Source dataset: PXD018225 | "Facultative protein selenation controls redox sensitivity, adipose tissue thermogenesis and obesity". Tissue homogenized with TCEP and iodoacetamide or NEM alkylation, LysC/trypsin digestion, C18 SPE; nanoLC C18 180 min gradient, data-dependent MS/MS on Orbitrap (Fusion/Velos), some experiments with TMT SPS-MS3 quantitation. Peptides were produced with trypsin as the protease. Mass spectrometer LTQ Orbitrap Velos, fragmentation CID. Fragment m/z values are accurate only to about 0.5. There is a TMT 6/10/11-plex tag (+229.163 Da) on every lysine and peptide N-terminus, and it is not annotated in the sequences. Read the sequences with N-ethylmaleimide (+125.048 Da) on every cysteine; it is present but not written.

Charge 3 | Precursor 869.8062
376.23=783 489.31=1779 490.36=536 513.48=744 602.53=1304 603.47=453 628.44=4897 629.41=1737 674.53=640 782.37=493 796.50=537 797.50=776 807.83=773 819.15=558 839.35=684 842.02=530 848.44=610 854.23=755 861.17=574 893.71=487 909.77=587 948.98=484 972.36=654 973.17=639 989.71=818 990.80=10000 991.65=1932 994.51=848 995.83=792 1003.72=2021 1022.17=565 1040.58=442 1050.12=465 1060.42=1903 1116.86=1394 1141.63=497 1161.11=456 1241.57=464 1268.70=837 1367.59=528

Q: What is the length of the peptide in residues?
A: Length: 19 residues.

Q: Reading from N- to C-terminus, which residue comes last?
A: K = lysine.

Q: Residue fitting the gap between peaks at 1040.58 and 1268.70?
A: That is a gap of 228.12, so it matches cysteine (C) with N-ethylmaleimide (residue mass 228.06).

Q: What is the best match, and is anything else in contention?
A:
1) ALVDPGPDFVVCDEGHILK, probability 99%

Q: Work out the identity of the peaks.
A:
| m/z | ion |
|---|---|
| 376.23 | y1 |
| 489.31 | y2 |
| 490.36 | y2 13C |
| 513.48 | b3 |
| 602.53 | y3 |
| 603.47 | y3 13C |
| 628.44 | b4 |
| 629.41 | b4 13C |
| 782.37 | b6 |
| 796.50 | y5 |
| 842.02 | b13^2 |
| 990.80 | y15^2 |
| 994.51 | b8 |
| 1003.72 | b16^2 |
| 1040.58 | y7 |
| 1060.42 | b17^2 |
| 1116.86 | b18^2 |
| 1141.63 | b9 |
| 1268.70 | y8 |
| 1367.59 | y9 |

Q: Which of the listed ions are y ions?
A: y1, y2, y3, y5, y7, y8, y9 and y15.